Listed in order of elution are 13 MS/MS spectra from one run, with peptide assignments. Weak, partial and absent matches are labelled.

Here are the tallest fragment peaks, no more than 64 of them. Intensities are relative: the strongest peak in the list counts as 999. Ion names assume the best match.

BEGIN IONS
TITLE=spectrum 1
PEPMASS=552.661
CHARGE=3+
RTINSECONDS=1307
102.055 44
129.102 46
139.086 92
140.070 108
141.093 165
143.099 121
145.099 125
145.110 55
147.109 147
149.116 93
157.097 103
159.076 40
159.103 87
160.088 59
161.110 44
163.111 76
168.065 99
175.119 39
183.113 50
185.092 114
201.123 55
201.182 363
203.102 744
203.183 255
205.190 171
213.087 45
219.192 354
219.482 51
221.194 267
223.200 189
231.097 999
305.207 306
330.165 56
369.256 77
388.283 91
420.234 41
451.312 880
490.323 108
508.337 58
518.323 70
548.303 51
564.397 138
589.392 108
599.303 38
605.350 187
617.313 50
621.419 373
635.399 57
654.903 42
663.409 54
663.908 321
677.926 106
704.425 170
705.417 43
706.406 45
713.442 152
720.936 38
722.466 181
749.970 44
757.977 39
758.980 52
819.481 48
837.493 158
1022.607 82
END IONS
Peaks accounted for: 231.097: b2+, 451.312: y1+, 203.102: a2+, 621.419: y3+, 663.908: y7++, 305.207: intact tag, 605.350: internal GK[iTRAQ8plex]D, 722.466: y4+, 837.493: y5+, 713.442: y8++, 564.397: y2+, 589.392: internal VGK[iTRAQ8plex], 490.323: internal GK[iTRAQ8plex], 157.097: internal VG, 635.399: y6++, 330.165: b3+, 819.481: b5+, 129.102: internal VG-CO, 213.087: b2-H2O+, 102.055: immonium E, 654.903: y7-H2O++, 159.076: internal TG
Possible sequences: {"TEVGK[iTRAQ8plex]DTGIK[iTRAQ8plex]": "high, 99%"}
Elemental formula: C58[13C]14H126N18[15N]2O23 | Theoretical neutral mass: 1654.9715 Da | Protein's organism: Penaeus vannamei | Stretches of unproven order: T1-E2

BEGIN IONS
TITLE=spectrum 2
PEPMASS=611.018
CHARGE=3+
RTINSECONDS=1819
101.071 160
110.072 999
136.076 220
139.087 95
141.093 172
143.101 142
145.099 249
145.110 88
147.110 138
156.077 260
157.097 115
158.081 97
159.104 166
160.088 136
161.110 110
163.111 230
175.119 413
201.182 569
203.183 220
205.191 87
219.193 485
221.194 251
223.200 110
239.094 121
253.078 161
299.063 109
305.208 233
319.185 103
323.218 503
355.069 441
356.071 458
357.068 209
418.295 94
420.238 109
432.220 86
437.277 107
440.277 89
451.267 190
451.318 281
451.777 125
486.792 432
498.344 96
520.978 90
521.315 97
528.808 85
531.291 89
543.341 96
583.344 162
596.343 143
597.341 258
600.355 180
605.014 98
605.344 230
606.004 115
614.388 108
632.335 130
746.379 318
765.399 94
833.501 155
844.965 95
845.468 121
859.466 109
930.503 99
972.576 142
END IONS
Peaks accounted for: 486.792: b6++, 175.119: y1+, 746.379: y6+, 605.344: p-NH3+++, 600.355: b8++, 101.071: immonium Q, 972.576: b6+, 632.335: y5+, 859.466: y7+, 930.503: y8+, 605.014: p-H2O+++, 543.341: b7++, 531.291: y4+, 432.220: y3+
Possible sequences: {"[iTRAQ8plex]-RLTPEAINTVQER": "high, 98%"}
Elemental formula: C71[13C]7H135N24[15N]O25 | Theoretical neutral mass: 1830.0266 Da | Protein's organism: Penaeus vannamei | Cleavage: one end was not made by the enzyme | Stretches of unproven order: R1-E5, Q11-E12

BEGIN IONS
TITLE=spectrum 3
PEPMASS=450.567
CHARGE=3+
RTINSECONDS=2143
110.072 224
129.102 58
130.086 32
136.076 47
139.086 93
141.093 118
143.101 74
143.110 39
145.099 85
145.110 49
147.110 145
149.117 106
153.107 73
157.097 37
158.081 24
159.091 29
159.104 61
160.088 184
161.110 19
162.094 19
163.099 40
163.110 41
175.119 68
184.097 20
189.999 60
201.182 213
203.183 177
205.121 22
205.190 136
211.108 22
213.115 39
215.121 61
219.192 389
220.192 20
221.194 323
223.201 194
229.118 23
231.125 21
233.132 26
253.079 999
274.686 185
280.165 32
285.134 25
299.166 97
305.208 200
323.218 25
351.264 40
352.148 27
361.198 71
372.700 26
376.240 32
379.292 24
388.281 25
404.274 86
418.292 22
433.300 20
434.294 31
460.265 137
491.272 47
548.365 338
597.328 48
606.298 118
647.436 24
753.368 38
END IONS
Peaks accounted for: 110.072: immonium H, 460.265: y3+, 606.298: b3+, 299.166: y4++, 361.198: y2+, 175.119: y1+, 597.328: y4+, 491.272: b2+, 753.368: b4+, 159.091: immonium W, 372.700: y5++
Possible sequences: {"[iTRAQ8plex]-ADDFHVWR": "fairly high, 85%", "none of these": "very low, 15%"}
Elemental formula: C55[13C]7H88N17[15N]O16 | Theoretical neutral mass: 1348.6831 Da | Cleavage: one end was not made by the enzyme | Stretches of unproven order: A1-D2

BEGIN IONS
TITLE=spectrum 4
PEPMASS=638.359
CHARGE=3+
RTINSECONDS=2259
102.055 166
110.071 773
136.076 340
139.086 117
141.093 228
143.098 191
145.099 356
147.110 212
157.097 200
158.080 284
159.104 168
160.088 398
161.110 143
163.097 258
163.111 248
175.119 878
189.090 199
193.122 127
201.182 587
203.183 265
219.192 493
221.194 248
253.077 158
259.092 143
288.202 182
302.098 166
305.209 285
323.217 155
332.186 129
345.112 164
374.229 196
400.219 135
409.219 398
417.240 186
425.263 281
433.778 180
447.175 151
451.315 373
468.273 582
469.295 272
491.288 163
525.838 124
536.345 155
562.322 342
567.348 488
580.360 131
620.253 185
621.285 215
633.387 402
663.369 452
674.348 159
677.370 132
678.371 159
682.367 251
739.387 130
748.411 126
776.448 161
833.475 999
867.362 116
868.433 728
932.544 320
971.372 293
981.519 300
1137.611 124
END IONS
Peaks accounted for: 833.475: y7+, 175.119: y1+, 110.071: immonium H, 868.433: b5+, 468.273: b1+, 567.348: b2+, 663.369: y5+, 409.219: internal GITH, 562.322: y4+, 136.076: immonium Y, 932.544: y8+, 981.519: b6+, 425.263: y3+, 682.367: b3+, 157.097: internal VG, 417.240: y7++, 288.202: y2+, 302.098: internal N[Deamidated]GE, 102.055: immonium E, 776.448: y6+, 739.387: b4+, 332.186: y5++, 1137.611: b8+
Possible sequences: {"[iTRAQ8plex]-YVN[Deamidated]GELVGITHHIR": "high, 98%"}
Elemental formula: C79[13C]7H137N24[15N]O24 | Theoretical neutral mass: 1912.0474 Da | Protein's organism: Penaeus vannamei | Stretches of unproven order: none

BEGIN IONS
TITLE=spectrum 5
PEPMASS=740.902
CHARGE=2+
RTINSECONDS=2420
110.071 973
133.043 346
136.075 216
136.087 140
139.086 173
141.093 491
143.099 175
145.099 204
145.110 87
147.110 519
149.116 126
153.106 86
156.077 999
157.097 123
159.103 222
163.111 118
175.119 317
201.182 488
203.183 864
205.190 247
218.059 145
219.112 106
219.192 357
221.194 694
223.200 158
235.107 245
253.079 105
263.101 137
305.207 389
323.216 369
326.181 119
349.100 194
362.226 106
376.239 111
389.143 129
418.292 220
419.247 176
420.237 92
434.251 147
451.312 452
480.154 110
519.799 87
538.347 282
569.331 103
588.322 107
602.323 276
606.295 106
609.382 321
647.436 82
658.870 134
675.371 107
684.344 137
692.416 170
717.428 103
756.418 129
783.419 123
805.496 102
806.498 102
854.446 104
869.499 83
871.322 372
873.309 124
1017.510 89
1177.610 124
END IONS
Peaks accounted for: 156.077: y1+, 110.071: immonium H, 136.075: immonium Y, 684.344: b3+, 783.419: b4+, 326.181: y3+, 854.446: b5+
Possible sequences: {"[iTRAQ8plex]-SEYVATSIGLH": "low, 40%", "none of these": "low, 60%"}

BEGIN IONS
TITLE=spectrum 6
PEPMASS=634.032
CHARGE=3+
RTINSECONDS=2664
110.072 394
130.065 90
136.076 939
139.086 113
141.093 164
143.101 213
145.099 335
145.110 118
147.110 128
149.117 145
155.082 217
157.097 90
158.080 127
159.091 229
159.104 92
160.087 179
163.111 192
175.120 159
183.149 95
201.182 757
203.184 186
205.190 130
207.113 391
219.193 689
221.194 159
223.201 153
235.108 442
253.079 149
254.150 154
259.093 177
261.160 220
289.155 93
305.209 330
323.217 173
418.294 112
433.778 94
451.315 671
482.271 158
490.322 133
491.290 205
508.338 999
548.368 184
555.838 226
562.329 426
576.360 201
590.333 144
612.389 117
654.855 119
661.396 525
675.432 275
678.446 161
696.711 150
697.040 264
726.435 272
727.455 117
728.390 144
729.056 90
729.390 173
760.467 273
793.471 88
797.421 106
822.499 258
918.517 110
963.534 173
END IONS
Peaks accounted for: 508.338: y2+, 451.315: y1+, 661.396: b3+, 562.329: b2+, 760.467: b4+, 159.091: immonium W, 491.290: b1+, 963.534: y7-H2O+, 678.446: y4+, 482.271: y7-H2O++, 793.471: y5+
Possible sequences: {"[iTRAQ8plex]-WAVVTGSTDGIGK[iTRAQ8plex] isolated at M+1": "high, 99%"}
Elemental formula: C71[13C]14H139N21[15N]2O25 | Theoretical neutral mass: 1898.0723 Da | Stretches of unproven order: T5-T8, G10-I11

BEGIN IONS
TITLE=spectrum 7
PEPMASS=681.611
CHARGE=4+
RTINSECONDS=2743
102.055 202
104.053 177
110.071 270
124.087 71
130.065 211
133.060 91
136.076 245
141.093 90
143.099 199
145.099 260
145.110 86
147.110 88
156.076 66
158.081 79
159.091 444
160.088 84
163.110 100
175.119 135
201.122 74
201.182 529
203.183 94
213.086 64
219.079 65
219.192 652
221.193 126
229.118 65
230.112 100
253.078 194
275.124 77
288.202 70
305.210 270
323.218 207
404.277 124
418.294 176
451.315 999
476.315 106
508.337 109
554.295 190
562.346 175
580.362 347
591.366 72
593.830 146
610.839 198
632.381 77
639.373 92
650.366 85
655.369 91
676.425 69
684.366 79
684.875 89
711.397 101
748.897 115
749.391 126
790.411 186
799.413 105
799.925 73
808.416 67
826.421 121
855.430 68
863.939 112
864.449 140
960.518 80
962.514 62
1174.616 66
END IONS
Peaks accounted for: 451.315: y1+, 580.362: y2+, 110.071: immonium H, 305.210: intact tag, 102.055: immonium E, 610.839: b8++, 554.295: b7++, 790.411: b11-H2O++, 104.053: immonium M, 562.346: y2-H2O+, 826.421: y4+, 748.897: b10++, 863.939: b12++, 799.413: b11++, 711.397: y3+, 960.518: b6-H2O+, 684.366: b9++, 855.430: b12-NH3++, 808.416: y11++
Possible sequences: {"[iTRAQ8plex]-HHQSIAEIFETEVADMEK[iTRAQ8plex] isolated at M+1": "fairly high, 90%"}
Elemental formula: C105[13C]14H188N30[15N]2O38S | Theoretical neutral mass: 2721.3893 Da | Protein's organism: Penaeus vannamei | Stretches of unproven order: H1-E7, V13-A14

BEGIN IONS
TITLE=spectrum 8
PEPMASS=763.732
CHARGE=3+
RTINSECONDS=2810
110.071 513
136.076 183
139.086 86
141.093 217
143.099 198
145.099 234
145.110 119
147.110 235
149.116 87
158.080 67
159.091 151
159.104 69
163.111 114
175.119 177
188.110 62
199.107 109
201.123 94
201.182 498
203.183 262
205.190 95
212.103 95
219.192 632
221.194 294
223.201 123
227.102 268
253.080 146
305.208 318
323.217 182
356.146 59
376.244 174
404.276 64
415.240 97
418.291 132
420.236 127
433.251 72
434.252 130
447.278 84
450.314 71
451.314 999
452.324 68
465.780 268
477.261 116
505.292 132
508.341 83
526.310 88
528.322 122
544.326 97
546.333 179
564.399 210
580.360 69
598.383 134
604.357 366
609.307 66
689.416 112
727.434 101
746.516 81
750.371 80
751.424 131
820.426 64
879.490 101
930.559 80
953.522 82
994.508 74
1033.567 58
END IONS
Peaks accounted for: 451.314: y1+, 604.357: b3+, 598.383: y2+, 505.292: b2+, 751.424: b4+, 434.252: b1+, 477.261: y5++, 727.434: y3+, 879.490: b5+, 953.522: y5+, 994.508: b6+, 356.146: internal PEE
Possible sequences: {"[iTRAQ8plex]-EAVFQN[Deamidated]LDNPEEFK[iTRAQ8plex]": "fairly high, 95%"}
Elemental formula: C89[13C]14H157N23[15N]2O33 | Theoretical neutral mass: 2288.1786 Da | Stretches of unproven order: L7-N9, P10-E11

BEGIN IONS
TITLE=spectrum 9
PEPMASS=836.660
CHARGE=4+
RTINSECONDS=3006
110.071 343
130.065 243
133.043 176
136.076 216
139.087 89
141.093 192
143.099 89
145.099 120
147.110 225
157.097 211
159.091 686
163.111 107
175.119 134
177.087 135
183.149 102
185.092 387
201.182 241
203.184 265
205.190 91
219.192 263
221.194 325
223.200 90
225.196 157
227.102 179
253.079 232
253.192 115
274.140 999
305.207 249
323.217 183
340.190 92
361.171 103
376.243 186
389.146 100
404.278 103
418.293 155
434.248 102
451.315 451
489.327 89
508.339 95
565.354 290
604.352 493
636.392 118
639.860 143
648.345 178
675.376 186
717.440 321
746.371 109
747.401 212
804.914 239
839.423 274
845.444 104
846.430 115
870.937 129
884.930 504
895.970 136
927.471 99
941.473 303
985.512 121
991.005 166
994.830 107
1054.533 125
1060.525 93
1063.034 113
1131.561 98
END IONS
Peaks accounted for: 274.140: y3+, 159.091: immonium W, 884.930: b15++, 604.352: b3+, 185.092: internal SP, 110.071: immonium H, 717.440: b4+, 941.473: b16++, 804.914: b14++, 747.401: b13++, 157.097: internal SP-CO, 675.376: b11++, 133.043: immonium C(cam), 991.005: b17++, 639.860: b10++, 177.087: y2+, 1063.034: b19++, 361.171: y4+, 389.146: internal DC[Carbamidomethyl]I, 489.327: b2+
Possible sequences: {"[iTRAQ8plex]-AIDIPAQGHAASGDC[Carbamidomethyl]IVSGWGALTEGGSSPSA": "fairly high, 90%"}
Elemental formula: C135[13C]7H223N40[15N]O50S | Theoretical neutral mass: 3342.6093 Da | Cleavage: one end was not made by the enzyme | Stretches of unproven order: A1-I2, P5-A10, S12-G13, S18-G19, W20-S28, S31-A32

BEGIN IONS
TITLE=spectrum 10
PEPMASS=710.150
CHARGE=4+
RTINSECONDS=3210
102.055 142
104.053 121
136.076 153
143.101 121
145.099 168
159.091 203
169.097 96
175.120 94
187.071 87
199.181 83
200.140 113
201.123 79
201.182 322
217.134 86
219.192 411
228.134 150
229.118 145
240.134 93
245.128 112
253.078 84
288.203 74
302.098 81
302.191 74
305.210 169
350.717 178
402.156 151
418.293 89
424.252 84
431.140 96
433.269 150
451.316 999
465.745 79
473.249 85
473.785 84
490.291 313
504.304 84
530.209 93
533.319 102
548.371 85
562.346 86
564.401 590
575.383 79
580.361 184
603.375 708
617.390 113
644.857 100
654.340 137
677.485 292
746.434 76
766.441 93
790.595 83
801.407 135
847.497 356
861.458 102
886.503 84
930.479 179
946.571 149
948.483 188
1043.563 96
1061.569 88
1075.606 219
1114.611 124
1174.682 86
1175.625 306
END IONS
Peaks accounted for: 451.316: y1+, 603.375: b3+, 564.401: y2+, 847.497: b5+, 490.291: b2+, 677.485: y3+, 1075.606: b7+, 305.210: intact tag, 946.571: b6+, 102.055: immonium E, 617.390: y9++, 431.140: internal N[Deamidated]GEE, 1174.682: b8+, 302.098: internal N[Deamidated]GE, 575.383: a3+, 746.434: y11++
Possible sequences: {"[iTRAQ8plex]-GQLPFVEVN[Deamidated]GEEVADSAIIIK[iTRAQ8plex]": "low, 50%", "[iTRAQ8plex]-GQLPFVEVNGEEVADSAIIIK[iTRAQ8plex] isolated at M+1": "very low, 35%"}
A deamidated peptide is hard to tell from a heavier isotope of the unmodified one.
Protein's organism: Penaeus vannamei

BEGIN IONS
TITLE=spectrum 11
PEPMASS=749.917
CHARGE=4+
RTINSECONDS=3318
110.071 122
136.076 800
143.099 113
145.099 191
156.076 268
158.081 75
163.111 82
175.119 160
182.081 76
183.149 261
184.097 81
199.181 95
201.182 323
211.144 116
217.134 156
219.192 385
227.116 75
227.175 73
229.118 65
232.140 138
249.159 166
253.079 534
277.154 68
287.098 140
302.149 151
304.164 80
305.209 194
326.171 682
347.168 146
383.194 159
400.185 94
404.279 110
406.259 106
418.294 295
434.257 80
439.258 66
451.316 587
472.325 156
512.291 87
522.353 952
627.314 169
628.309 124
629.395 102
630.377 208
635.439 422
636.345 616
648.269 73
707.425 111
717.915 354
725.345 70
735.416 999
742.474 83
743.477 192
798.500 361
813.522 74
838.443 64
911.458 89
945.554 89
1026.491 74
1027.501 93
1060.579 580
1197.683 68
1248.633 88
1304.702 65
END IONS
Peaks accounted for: 735.416: b4+, 522.353: y2+, 136.076: immonium Y, 326.171: internal EVP, 636.345: b3+, 451.316: y1+, 1060.579: b7+, 635.439: y3+, 798.500: y4+, 183.149: internal PL-CO, 305.209: intact tag, 627.314: internal PLDPFG, 249.159: internal IY-CO, 302.149: internal PFG, 287.098: internal N[Deamidated]GN, 211.144: internal PL, 707.425: a4+, 406.259: b1+, 945.554: b6+, 277.154: internal IY, 1197.683: y8+, 229.118: internal EV, 1304.702: b9+
Possible sequences: {"[iTRAQ8plex]-TTEVPLDPFGPIDIN[Deamidated]GNIYIAK[iTRAQ8plex]": "medium, 75%", "[iTRAQ8plex]-TTEVPLDPFGPIDINGN[Deamidated]IYIAK[iTRAQ8plex]": "very low, 10%", "[iTRAQ8plex]-TTEVPLDPFGPIDINGNIYIAK[iTRAQ8plex] isolated at M+1": "very low, 5%"}
A deamidated peptide is hard to tell from a heavier isotope of the unmodified one.
Protein's organism: Penaeus vannamei

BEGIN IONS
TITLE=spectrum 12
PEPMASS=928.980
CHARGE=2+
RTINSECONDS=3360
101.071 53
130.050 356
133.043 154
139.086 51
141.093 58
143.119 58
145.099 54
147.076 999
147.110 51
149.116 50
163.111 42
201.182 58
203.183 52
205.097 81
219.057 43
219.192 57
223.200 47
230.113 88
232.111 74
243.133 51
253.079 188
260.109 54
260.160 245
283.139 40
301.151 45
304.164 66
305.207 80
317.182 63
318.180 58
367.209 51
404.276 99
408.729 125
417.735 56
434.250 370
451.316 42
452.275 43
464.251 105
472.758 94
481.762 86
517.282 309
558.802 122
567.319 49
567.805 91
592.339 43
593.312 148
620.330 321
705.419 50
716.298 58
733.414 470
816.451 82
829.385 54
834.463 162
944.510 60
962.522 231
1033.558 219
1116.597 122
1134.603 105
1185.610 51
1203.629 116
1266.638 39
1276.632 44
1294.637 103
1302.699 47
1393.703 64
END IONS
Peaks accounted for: 147.076: y1+, 733.414: b3+, 434.250: b1+, 130.050: y1-NH3+, 620.330: b2+, 260.160: y2+, 962.522: b5+, 1033.558: b6+, 834.463: b4+, 133.043: immonium C(cam), 1116.597: b7-H2O+, 1134.603: b7+, 464.251: y4+, 1294.637: b8+, 230.113: internal TQ, 816.451: b4-H2O+, 205.097: internal FG, 304.164: internal VFG, 1393.703: b9+, 317.182: y3+, 944.510: b5-H2O+, 318.180: internal FGL, 101.071: immonium Q, 243.133: y2-NH3+, 705.419: a3+, 301.151: internal TQA, 1276.632: b8-H2O+, 592.339: a2+, 283.139: internal TQA-H2O, 1266.638: a8+
Possible sequences: {"[iTRAQ8plex]-EWITQATC[Carbamidomethyl]VFGLQ": "high, 99%"}
Elemental formula: C77[13C]7H129N20[15N]O24S | Theoretical neutral mass: 1855.9445 Da | Protein's organism: Penaeus vannamei | Cleavage: one end was not made by the enzyme | Stretches of unproven order: none

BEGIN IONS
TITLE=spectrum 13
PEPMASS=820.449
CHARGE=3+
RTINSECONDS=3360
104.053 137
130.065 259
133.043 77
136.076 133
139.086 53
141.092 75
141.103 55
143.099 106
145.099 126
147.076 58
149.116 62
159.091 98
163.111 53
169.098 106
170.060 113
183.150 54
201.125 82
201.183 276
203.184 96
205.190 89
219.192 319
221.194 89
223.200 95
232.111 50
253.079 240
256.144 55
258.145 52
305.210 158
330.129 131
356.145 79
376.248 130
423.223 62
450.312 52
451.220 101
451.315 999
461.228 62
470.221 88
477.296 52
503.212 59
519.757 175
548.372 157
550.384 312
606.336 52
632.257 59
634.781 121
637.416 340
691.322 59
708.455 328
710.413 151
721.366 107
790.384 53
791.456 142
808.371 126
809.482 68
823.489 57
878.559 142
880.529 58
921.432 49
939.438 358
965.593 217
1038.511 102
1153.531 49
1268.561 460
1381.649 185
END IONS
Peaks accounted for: 451.315: y1+, 1268.561: b9+, 939.438: b6+, 637.416: y3+, 708.455: y4+, 550.384: y2+, 965.593: y7+, 1381.649: b10+, 305.210: intact tag, 878.559: y6+, 104.053: immonium M, 330.129: internal VDD, 376.248: b1+, 721.366: b4+, 1038.511: b7+, 201.125: internal IS, 790.384: b5-H2O+, 258.145: internal ISG, 477.296: b2+, 606.336: b3+, 921.432: b6-H2O+, 1153.531: b8+
Possible sequences: {"[iTRAQ8plex]-ATEN[Deamidated]SMVDDLISGIASVK[iTRAQ8plex]": "high, 99%"}
Elemental formula: C91[13C]14H179N25[15N]2O37S | Theoretical neutral mass: 2458.3086 Da | Protein's organism: Penaeus vannamei | Stretches of unproven order: S5-M6, G13-I14

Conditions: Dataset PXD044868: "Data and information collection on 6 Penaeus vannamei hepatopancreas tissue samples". In terms of species, the sample is from Penaeus vannamei. Sample details: material: hepatopancreas; treatment: white spot syndrome virus infection; time: 12 h post infection. Proteins were subjected to digestion with trypsin. Acquisition instrument: Q Exactive HF.